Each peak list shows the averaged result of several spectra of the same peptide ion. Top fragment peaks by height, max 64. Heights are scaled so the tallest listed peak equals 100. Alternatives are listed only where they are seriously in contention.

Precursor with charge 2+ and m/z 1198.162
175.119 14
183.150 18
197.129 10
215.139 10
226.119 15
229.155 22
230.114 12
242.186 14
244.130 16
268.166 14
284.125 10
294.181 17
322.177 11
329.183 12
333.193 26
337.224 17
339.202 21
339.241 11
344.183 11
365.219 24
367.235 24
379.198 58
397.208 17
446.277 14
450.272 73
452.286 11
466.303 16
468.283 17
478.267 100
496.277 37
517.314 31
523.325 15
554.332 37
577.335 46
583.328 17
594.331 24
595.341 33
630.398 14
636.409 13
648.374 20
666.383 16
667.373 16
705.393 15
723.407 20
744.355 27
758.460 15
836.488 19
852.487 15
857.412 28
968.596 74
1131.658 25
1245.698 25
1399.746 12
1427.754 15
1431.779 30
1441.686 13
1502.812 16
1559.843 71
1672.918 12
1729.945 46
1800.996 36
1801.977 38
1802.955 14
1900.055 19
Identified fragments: [(268.166, "int PLG"), (322.177, "b3-H2O"), (333.193, "y2"), (339.202, "int PIQ"), (367.235, "int PLGV"), (379.198, "b4-H2O"), (397.208, "b4"), (446.277, "y3"), (452.286, "int PIQI"), (466.303, "int PLGVV"), (468.283, "a5"), (478.267, "b5-H2O"), (496.277, "b5"), (517.314, "y4"), (523.325, "int PIQIA"), (577.335, "b6-H2O"), (595.341, "b6"), (630.398, "y5"), (636.409, "int PIQIAL"), (648.374, "b7-H2O"), (666.383, "b7"), (705.393, "b8-H2O"), (723.407, "b8"), (758.460, "y6"), (836.488, "b9"), (968.596, "y8"), (1131.658, "y9"), (1245.698, "y10"), (1431.779, "y11"), (1502.812, "y12"), (1559.843, "y13"), (1672.918, "y14"), (1729.945, "y15"), (1800.996, "y16"), (1801.977, "y16 isotope"), (1802.955, "y16 2nd isotope"), (1900.055, "y17")]
Possible peptides: {"EPLGVVAGIGAWNYPIQIALWK": "very strong, 99%"}
PTMs: none | Theoretical neutral mass: 2394.3100 Da | Matched intensity: 67% | From protein: Betaine aldehyde dehydrogenase (betB, P17445) | Organism: Escherichia coli

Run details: The sample under study is from Escherichia coli. Tandem mass spectra were obtained by HCD.